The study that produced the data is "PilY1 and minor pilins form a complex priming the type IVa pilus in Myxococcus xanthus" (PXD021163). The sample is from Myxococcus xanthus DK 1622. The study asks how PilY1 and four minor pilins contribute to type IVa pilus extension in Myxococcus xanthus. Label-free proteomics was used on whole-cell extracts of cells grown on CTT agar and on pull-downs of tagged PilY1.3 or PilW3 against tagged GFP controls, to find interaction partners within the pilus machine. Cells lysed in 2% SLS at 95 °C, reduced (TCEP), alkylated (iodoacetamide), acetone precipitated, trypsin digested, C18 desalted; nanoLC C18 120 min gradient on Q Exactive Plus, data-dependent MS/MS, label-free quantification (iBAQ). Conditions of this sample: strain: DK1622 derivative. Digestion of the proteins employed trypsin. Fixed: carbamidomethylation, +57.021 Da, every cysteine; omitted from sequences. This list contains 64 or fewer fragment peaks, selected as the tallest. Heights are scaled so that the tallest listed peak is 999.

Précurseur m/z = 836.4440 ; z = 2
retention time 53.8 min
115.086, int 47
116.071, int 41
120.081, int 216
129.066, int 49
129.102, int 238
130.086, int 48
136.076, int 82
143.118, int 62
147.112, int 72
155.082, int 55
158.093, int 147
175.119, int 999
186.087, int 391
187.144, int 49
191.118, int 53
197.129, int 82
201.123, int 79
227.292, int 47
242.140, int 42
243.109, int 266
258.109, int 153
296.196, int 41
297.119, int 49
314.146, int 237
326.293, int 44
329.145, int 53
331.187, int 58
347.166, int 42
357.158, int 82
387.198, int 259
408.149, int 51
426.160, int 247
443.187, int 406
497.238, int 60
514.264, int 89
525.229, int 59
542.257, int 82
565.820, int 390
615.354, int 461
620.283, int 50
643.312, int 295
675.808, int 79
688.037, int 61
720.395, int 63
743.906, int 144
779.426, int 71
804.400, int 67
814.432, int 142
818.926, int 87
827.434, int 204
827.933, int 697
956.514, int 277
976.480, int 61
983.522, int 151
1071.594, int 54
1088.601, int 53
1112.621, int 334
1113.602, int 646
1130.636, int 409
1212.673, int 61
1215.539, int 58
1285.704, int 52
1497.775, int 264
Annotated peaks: [(175.119, "y1"), (387.198, "y3"), (1130.636, "y9"), (565.820, "y9²⁺"), (615.354, "y10²⁺"), (743.906, "y13²⁺"), (779.426, "y14²⁺"), (186.087, "b2"), (243.109, "b3"), (314.146, "b4"), (443.187, "b5"), (542.257, "b6"), (1497.775, "b14"), (1112.621, "y9-H2O"), (1113.602, "y9-NH3"), (1212.673, "y10-NH3"), (297.119, "b4-NH3"), (426.160, "b5-NH3"), (525.229, "b6-NH3"), (158.093, "a2"), (514.264, "a6"), (827.434, "precursor-H2O²⁺"), (827.933, "precursor-NH3²⁺"), (129.066, "int(AG)"), (197.129, "int(VP)"), (258.109, "int(GAE)"), (329.145, "int(AGAE)"), (136.076, "imm. Y")]
First choice: NAGAEVPYTILRPDR (99%)
Modified residues: none; Calculated monoisotopic mass: 1670.8740 Da; Backbone bonds with an ion: 8 of 14; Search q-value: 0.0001; Organism: Myxococcus xanthus; Observed mass: 1670.873 Da; Order not fixed by the main ion series: P7-R12, P13-D14